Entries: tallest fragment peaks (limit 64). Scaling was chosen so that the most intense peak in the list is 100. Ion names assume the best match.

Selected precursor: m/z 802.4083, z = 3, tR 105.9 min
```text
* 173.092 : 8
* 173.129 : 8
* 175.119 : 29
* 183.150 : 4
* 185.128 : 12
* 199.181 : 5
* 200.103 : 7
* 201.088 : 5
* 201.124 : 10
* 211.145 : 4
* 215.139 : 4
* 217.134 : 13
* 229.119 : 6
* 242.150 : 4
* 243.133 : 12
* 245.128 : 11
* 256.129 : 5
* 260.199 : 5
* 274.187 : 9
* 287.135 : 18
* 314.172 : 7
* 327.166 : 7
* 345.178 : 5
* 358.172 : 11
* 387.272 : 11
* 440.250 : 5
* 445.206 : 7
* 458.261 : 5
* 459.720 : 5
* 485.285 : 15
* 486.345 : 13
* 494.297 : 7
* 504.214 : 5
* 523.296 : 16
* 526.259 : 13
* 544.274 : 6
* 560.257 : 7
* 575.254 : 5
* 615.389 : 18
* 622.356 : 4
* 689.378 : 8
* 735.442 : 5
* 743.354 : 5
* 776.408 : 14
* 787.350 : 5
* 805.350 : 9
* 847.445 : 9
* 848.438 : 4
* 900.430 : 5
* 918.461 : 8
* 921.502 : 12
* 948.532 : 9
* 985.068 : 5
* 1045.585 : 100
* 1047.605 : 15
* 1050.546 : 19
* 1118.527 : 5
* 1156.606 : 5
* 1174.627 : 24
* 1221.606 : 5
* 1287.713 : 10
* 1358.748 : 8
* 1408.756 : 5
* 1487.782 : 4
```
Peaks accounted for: 175.119 -> y1+ +R, 274.187 -> y2+ +V, 387.272 -> y3+ +L, 486.345 -> y4+ +V, 615.389 -> y5+ +E, 948.532 -> y7+ +FW, 1045.585 -> y8+ +P, 523.296 -> y8++, 1174.627 -> y9+ +E, 1287.713 -> y10+ +L, 1358.748 -> y11+ +A, 1487.782 -> y12+ +E, 287.135 -> b3+ +SAQ, 358.172 -> b4+ +A, 445.206 -> b5+ +S, 544.274 -> b6+ +V, 805.350 -> b9+ +SCA, 1156.606 -> y9-H2O+, 526.259 -> b6-H2O+, 900.430 -> b10-H2O+, 173.092 -> int. EA-CO, 185.128 -> int. AL, 200.103 -> int. AQ, 201.088 -> int. EA, 201.124 -> int. EV-CO, 215.139 -> int. LE-CO, 217.134 -> int. PF-CO, 229.119 -> int. EV, 243.133 -> int. LE, 245.128 -> int. PF, 314.172 -> int. ALE, 345.178 -> int. ASVS
Best match: SAQASVSCALEALEPFWEVLVR
Estimated probability: 0.99
Mods: none; Calculated mass: 2404.2097 Da; Matched intensity: 65%; From protein: Protein deacetylase HDAC6 (HDAC6, Q9UBN7); Location: 419-440; Organism: Homo sapiens; Precursor neutral mass: 2404.203 Da; Order not fixed by the main ion series: S1-Q3, S7-A9, F16-W17

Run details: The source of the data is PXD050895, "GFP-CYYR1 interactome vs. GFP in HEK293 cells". The sample under study is from Homo sapiens. Sample conditions: strain: HEK293; material: cell lysate; extract: GFP-Trap affinity pull-down. Digestion enzyme: trypsin. Precursors were fragmented using HCD; instrument: Q Exactive HF-X.